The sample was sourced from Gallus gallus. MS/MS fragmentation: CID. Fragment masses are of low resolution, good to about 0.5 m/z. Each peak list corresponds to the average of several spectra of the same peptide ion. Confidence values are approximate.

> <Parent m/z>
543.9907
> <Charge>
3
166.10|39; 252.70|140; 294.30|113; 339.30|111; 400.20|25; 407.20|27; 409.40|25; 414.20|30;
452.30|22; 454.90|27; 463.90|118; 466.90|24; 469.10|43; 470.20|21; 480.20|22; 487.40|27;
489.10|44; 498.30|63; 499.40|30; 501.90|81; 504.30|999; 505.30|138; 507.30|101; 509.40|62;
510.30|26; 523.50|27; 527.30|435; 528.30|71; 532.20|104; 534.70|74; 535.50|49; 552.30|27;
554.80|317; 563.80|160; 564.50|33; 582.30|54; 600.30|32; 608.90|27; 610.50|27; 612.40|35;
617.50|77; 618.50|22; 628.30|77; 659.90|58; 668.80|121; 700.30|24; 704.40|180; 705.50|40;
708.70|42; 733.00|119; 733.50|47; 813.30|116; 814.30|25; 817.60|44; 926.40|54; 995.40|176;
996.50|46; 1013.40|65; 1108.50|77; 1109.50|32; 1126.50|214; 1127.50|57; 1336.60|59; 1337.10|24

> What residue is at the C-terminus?
F (phenylalanine).

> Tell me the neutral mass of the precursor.
The expression (m/z − 1.00728) × 3 evaluates to 1628.950 Da.

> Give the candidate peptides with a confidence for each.
LTQALTGQLSIPIKF (high)

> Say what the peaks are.
166.10 y1; 252.70 y4^2; 294.30 y2; 409.40 y7^2; 414.20 b4; 463.90 b9^2; 501.90 y9^2; 504.30 y4; 505.30 y4 M+1; 507.30 b10^2; 527.30 b5; 528.30 b5 M+1; 552.30 y10^2; 554.80 b11-18^2; 563.80 b11^2; 608.90 y11^2; 612.40 b12^2; 617.50 y5; 618.50 y5 M+1; 628.30 b6; 659.90 b13-18^2; 668.80 b13^2; 704.40 y6; 705.50 y6 M+1; 733.00 b14^2; 813.30 b8; 814.30 b8 M+1; 817.60 y7; 926.40 b9; 995.40 b10-18; 996.50 b10-18 M+1; 1013.40 b10; 1126.50 b11; 1127.50 b11 M+1